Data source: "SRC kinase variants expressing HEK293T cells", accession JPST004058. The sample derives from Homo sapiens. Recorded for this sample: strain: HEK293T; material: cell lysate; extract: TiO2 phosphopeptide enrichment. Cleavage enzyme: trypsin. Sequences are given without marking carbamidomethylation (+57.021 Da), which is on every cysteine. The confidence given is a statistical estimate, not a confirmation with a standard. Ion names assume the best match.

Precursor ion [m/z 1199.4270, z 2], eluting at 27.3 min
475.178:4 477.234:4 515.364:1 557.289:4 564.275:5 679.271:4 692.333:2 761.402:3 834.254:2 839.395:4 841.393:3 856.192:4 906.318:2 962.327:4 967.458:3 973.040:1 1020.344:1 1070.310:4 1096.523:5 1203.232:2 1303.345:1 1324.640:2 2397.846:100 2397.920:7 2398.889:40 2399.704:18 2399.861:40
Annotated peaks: y3 at 475.18, y6 at 834.25, y8 at 1020.34, b4 at 477.23, b5 at 564.28, b6 at 692.33, b7 at 839.40, b8 at 967.46, b9 at 1096.52
Candidate peptides:
1. VVDYSQFQES(+79.97)DDADEDY(+79.97)GR (fairly high)
Elemental formula: C94H134N24O46P2; Monoisotopic mass: 2396.8359 Da; Precursor error: +1.5 ppm; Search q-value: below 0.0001; From protein: Nuclear ubiquitous casein and cyclin-dependent kinase substrate 1 (NUCKS1, Q9H1E3); Species: Homo sapiens; Precursor neutral mass: 2396.839 Da; Order not shown by the fragments: V1-Y4, S10-D11, D12-A13, D14-D16, Y17-R19